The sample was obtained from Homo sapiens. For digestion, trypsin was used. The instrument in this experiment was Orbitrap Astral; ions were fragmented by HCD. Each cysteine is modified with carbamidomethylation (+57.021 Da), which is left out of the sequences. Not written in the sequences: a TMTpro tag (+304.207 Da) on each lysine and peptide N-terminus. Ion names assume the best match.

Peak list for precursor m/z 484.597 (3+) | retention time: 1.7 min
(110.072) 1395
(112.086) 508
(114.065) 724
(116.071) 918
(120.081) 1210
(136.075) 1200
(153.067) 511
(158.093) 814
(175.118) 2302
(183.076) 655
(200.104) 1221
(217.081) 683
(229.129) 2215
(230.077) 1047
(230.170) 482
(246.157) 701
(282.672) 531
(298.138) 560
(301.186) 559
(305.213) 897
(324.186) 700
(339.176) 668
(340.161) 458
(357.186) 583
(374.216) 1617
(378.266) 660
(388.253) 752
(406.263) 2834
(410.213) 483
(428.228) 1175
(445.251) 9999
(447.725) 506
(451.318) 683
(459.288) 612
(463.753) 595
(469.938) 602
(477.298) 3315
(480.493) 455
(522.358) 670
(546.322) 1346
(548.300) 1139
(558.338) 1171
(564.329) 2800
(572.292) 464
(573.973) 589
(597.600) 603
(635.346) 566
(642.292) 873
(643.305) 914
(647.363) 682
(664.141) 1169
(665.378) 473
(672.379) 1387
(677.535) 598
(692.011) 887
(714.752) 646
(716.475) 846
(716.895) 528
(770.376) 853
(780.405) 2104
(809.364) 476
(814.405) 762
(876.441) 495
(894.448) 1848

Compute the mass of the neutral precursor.
In daltons, 1450.769, from (m/z − 1.00728) × 3.

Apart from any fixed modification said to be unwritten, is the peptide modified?
Yes. Modification list: deamidation on N5.

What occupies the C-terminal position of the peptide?
It is arginine (R).

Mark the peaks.
445.251: y(4)
477.298: b(2)
406.263: b(1)
564.329: b(3)
175.118: y(1)
229.129: y(2)-17
780.405: b(5)
894.448: b(6)
374.216: y(3)
672.379: y(6)
546.322: b(3)-18
200.104: internal AQ
428.228: y(4)-17
558.338: y(5)
230.077: internal N[+0.9840]N
305.213: tag ion
770.376: y(7)-17
158.093: y(1)-17
246.157: y(2)
217.081: internal TN[+0.9840]
647.363: b(4)-18
378.266: a(1)
459.288: b(2)-18
357.186: y(3)-17
112.086: imm(R-17)
876.441: b(6)-18
665.378: b(4)

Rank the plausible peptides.
TASTN[+0.9840]NIAQAR (98%)

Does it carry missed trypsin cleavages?
Count: 0.

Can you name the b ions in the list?
b1, b2, b3, b4, b5 and b6.